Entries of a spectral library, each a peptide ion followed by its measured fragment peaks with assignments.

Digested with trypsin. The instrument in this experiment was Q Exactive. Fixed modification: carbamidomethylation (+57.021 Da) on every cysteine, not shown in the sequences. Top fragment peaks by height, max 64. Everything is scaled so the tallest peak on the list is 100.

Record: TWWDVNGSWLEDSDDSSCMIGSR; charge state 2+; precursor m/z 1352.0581
187.086  4.0; 260.140  33.5 a2; 262.150  2.9 y2; 270.123  3.8 b2-H2O; 276.534  2.8; 288.135  57.5 b2
302.114  10.2 internal-WD; 319.173  32.8 y3; 391.205  3.3; 396.863  3.6; 396.896  3.0; 401.185  3.0 internal-WDV
432.255  15.4 y4; 473.273  3.0; 474.217  3.4 b3; 484.220  4.3; 488.193  9.7 internal-WWD; 537.226  5.3
559.253  6.0; 560.208  3.1; 563.301  4.1 y5; 572.248  3.4; 577.295  22.6; 580.603  4.0
587.255  3.4; 589.242  13.8 b4; 660.315  4.7 a5; 670.293  3.5 b5-H2O; 688.308  4.4 b5; 723.328  6.2 y6
728.404  6.1; 810.355  20.0 y7; 897.391  73.7 y8; 946.391  3.8 b8; 1012.425  41.7 y9; 1082.560  19.7
1127.444  13.3 y10; 1214.478  82.0 y11; 1287.580  11.3; 1329.503  64.7 y12; 1366.756  5.1; 1440.522  6.9 y13-H2O
1441.539  10.1 y13-NH3; 1458.552  69.5 y13; 1464.815  4.3; 1499.673  100.0; 1501.663  16.5; 1544.317  7.7
1571.631  82.3 y14; 1598.721  9.4; 1650.854  5.1; 1740.674  5.6 y15-NH3; 1757.721  29.5 y15; 1816.807  15.9
1844.748  5.6 y16; 1900.760  45.1; 1928.852  6.0; 1929.903  6.4; 1997.788  7.5 y18-H2O; 2014.803  32.1
2114.859  17.1 y19; 2217.004  6.1; 2228.893  8.3; 2229.851  5.8
ID confidence: confident, 99%

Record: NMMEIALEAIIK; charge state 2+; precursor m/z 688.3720
102.056  3.7 immonium E; 104.053  60.8 immonium M; 112.045  10.0; 120.081  22.0; 125.071  7.6; 129.103  14.0 y1-H2O
130.086  7.6 y1-NH3; 147.113  23.6 y1; 153.066  23.1; 157.133  7.3 internal-IA-CO; 158.169  2.8; 159.058  5.1
170.093  100.0; 173.074  4.9; 183.149  4.6; 185.129  30.7 internal-IA; 187.090  4.8; 188.074  4.9
199.180  5.4; 201.087  7.7 internal-EA; 211.144  2.8; 218.096  81.8 a2; 229.064  16.1 b2-NH3; 233.095  6.1 internal-ME-CO
243.134  12.5 internal-EI; 246.091  60.5 b2; 258.405  3.7; 260.197  17.4 y2; 261.091  27.4 internal-ME; 272.091  3.2
279.337  3.1; 298.212  4.5 internal-IAL; 314.171  38.1 internal-EIA; 318.094  5.8; 345.997  3.9; 360.106  5.1 b3-NH3
373.279  3.9 y3; 374.174  7.1 internal-MEI; 377.130  27.9 b3; 385.209  43.1 internal-ALEA; 402.115  4.4; 427.256  15.8 internal-EIAL
444.318  17.7 y4; 445.215  5.1; 470.295  5.9; 498.291  31.4; 506.173  4.5 b4; 514.246  4.6
573.354  6.4 y5; 605.326  5.2; 611.378  4.8; 627.335  8.9; 686.448  7.9 y6; 704.387  4.5
712.448  4.1; 757.480  26.5 y7; 758.371  5.5; 870.565  9.9 y8; 999.604  13.7 y9; 1130.624  6.1
ID confidence: confident, 99%

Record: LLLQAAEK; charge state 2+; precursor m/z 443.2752
101.071  8.6 immonium Q; 102.055  6.0 immonium E; 110.072  7.9; 112.068  3.5; 120.081  5.9; 129.102  22.4 y1-H2O
130.086  19.5 y1-NH3; 131.118  8.1; 135.315  1.6; 136.076  9.3; 143.082  6.2 internal-AA; 147.113  24.8 y1
154.097  1.9; 156.077  1.8; 157.096  1.7; 158.964  2.9; 175.119  3.2; 199.181  100.0 a2
200.103  4.1 internal-QA; 201.087  3.0 internal-AE; 225.124  3.3; 227.176  25.2 b2; 233.165  1.7; 240.134  4.0
242.150  27.7 internal-LQ; 254.113  3.5; 258.145  15.5 y2-H2O; 267.654  1.8; 271.140  3.9 internal-QAA; 276.155  10.8 y2
299.617  2.1; 309.154  3.5; 313.187  25.7 internal-LQA; 347.193  27.2 y3; 355.234  1.7 internal-LLQ; 381.250  2.0
382.174  3.5; 384.225  8.9 internal-LQAA; 400.182  2.5 internal-QAAE; 418.230  45.0 y4; 513.267  5.3; 528.276  7.4 y5-H2O
529.260  17.3 y5-NH3; 546.287  19.2 y5; 579.224  2.1; 659.374  67.8 y6; 772.450  10.4 y7; 858.359  3.0
ID confidence: confident, 98%

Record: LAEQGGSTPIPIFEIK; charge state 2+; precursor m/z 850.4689
120.080  2.9 immonium F; 129.066  5.7; 129.102  5.1 y1-H2O; 130.086  2.8 y1-NH3; 136.076  2.6; 147.077  3.9
147.113  5.6 y1; 157.134  11.2 a2; 171.077  2.2; 183.149  7.8 internal-PI-CO; 185.129  15.9 b2; 186.088  1.9 internal-QG
197.129  1.2; 201.088  6.1 internal-AE; 211.144  6.8 internal-PI; 212.104  1.2; 240.098  10.9 internal-EQ-H2O; 253.130  1.4
258.109  5.7 internal-EQ; 260.197  9.6 y2; 277.119  5.4 internal-FE; 295.104  1.2; 297.120  5.5; 314.172  6.7 b3
329.147  4.0 internal-AEQ; 331.198  3.5; 354.141  4.9; 358.213  6.0 internal-PIF; 371.230  4.1 y3-H2O; 378.142  3.7
389.141  1.4; 389.176  2.1; 389.204  1.4; 389.241  4.4 y3; 396.152  1.9; 442.233  2.1 b4
459.262  2.5; 487.256  33.9 internal-PIFE; 524.212  2.1; 536.309  20.8 y4; 568.353  1.3 internal-PIPIF; 572.346  4.5
580.274  1.3; 600.339  14.9 internal-PIFEI; 697.394  8.5 internal-PIPIFE; 708.342  1.6; 728.435  1.6 y6-H2O; 746.446  100.0 y6
779.398  3.5; 810.475  5.1; 859.532  2.0 y7; 956.582  57.7 y8; 1057.631  13.9 y9; 1091.595  1.3
1108.636  1.4; 1144.660  5.8 y10; 1201.682  12.8 y11; 1222.680  1.4; 1240.696  3.0 y12-H2O; 1258.707  38.4 y12
1369.740  4.6 y13-NH3; 1556.216  1.4; 1556.583  4.1; 1556.819  2.8
ID confidence: confident, 99%